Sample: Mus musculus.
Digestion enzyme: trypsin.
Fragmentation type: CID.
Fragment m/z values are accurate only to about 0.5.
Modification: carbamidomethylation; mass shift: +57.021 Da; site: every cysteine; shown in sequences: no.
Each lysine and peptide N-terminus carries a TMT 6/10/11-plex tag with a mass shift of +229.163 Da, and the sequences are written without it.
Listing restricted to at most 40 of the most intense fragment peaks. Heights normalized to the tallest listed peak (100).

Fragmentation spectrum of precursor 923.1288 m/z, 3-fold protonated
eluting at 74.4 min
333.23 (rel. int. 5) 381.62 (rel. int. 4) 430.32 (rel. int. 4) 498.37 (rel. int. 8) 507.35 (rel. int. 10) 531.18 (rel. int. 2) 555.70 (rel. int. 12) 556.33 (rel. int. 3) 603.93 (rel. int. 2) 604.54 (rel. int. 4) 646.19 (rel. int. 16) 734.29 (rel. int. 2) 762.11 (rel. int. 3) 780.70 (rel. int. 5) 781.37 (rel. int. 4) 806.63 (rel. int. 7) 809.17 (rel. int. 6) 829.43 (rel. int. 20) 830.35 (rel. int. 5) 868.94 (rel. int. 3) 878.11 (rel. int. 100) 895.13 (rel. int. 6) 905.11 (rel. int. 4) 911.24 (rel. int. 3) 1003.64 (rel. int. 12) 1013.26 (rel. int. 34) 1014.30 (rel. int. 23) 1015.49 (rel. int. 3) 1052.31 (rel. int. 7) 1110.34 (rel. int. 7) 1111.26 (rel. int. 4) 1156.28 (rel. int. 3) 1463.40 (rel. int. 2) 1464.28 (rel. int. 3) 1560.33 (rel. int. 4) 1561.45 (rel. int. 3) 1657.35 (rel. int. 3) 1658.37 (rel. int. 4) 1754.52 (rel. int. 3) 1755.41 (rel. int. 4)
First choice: SGPPPPPPGPPPPPISTSSGSDDSASR
Estimated confidence: 0.90
Mods: only the fixed ones
Elemental formula: C117[13C]4H188N31[15N]O42
Monoisotopic mass: 2766.3663 Da
Precursor error: -0.6 ppm
Backbone bonds with an ion: 6 of 26
Protein: Adenylyl cyclase-associated protein 1 (Cap1, P40124)
Location: 227-253
Residues whose order the peaks leave open: S1-P6, P7-G9, P13-I15, S16-R27
Peaks accounted for:
mz,ion
1156.28,y_12
1463.40,y_15
1560.33,y_16
780.70,y_16^2+
1657.35,y_17
829.43,y_17^2+
1754.52,y_18
878.11,y_18^2+
1003.64,y_21^2+
762.11,b_6
1013.26,b_9
507.35,b_9^2+
1110.34,b_10
555.70,b_10^2+
734.29,a_6
1014.30,b_9 M+1
1111.26,b_10 M+1
1561.45,y_16 M+1